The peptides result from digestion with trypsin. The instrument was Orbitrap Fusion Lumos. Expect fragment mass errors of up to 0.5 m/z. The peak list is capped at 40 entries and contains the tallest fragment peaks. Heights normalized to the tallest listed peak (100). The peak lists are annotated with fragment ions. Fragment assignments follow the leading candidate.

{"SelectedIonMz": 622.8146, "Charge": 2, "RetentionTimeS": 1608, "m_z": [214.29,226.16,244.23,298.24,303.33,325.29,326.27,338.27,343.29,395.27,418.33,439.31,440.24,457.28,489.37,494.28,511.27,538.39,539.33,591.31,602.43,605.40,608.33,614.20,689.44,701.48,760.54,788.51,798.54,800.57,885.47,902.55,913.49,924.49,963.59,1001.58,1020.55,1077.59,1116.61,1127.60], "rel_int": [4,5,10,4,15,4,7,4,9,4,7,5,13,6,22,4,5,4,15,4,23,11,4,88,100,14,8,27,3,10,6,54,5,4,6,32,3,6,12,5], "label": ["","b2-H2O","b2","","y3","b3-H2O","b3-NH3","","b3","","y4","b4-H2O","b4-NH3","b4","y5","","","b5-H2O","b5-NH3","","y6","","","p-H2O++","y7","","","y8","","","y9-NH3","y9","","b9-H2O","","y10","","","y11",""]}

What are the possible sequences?
#1 QDVNVSIADGAR (99%)

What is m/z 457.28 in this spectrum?
m/z 457.28: b4, the first 4 residues (QDVN), charge 1+.

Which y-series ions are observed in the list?
y3, y4, y5, y6, y7, y8, y9, y10 and y11.